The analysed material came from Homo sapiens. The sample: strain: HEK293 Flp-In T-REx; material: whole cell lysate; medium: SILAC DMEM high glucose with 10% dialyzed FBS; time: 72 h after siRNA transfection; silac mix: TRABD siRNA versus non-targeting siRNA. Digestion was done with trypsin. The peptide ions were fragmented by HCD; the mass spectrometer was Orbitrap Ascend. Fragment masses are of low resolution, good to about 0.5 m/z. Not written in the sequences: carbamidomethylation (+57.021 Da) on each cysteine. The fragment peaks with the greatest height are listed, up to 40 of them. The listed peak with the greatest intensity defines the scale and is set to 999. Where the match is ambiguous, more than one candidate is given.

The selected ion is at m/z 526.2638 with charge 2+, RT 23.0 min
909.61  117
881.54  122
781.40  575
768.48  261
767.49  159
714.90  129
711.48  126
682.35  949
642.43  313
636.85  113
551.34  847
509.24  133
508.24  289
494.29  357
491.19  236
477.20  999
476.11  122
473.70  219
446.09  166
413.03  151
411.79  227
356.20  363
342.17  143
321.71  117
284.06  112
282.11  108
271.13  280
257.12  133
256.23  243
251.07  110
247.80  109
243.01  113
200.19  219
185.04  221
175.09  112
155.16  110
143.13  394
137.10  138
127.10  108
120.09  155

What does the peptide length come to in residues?
10 amino acid residues.

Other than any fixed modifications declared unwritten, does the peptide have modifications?
Yes, the following: a heavy SILAC label on R10.

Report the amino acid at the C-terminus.
It is arginine (R).

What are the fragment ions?
y1+ +R[+10.0083] (185.04), y4+ +PPD (494.29), y5+ +G (551.34), y6+ +M (682.35), y7+ +V (781.40), y8+ +Q (909.61), b2+ +AA (143.13), b3+ +Q (271.13)

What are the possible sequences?
AAQVMGPPDR[+10.0083] (prob. 0.99)

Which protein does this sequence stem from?
Far upstream element-binding protein 3 (FUBP3, Q96I24), residues 300 to 309.

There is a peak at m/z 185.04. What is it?
That peak, m/z 185.04, is y1+: the last residue (R), charge 1+.

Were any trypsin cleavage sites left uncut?
Zero.

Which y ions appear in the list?
y1, y4, y5, y6, y7 and y8.